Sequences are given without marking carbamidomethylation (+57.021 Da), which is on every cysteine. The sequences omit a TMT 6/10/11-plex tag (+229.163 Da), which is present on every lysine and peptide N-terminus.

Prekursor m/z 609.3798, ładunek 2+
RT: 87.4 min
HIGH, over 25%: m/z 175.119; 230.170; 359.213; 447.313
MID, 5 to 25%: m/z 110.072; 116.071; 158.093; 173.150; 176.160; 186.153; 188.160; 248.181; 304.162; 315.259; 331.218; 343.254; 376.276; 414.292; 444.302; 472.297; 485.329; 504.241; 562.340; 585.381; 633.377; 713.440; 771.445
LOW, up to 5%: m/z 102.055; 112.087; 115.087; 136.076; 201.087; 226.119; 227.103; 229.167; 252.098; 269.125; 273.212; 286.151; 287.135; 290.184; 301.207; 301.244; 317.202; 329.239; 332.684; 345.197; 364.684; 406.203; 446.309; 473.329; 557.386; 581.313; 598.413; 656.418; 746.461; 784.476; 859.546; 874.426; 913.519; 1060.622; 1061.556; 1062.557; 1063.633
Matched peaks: 102.055 (immonium E), 230.170 (intact tag), 331.218 (a1), 359.213 (b1), 376.276 (y1), 444.302 (a2), 447.313 (y2), 472.297 (b2), 557.386 (a3), 562.340 (y3), 585.381 (b3), 633.377 (y4), 656.418 (b4), 746.461 (y5), 771.445 (b5), 859.546 (y6)
Leading candidate: ELIADAK - 0.98
PTMs: only the fixed ones | Monoisotopic mass: 1216.7433 Da | Matched intensity: 48% | Backbone bonds with an ion: 6 of 6 | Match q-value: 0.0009 | From protein: Succinate-semialdehyde dehydrogenase, mitochondrial (GAPN, R1CRY1) | Protein positions: 361-367 | Measured neutral mass: 1216.745 Da

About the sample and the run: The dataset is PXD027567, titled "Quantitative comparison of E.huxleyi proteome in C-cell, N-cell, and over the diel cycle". The analysed material came from Emiliania huxleyi. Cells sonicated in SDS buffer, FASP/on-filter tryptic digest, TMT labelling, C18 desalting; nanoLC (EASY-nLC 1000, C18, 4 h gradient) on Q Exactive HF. The protease here was trypsin. MS2 spectra: HCD, acquired on Q Exactive HF.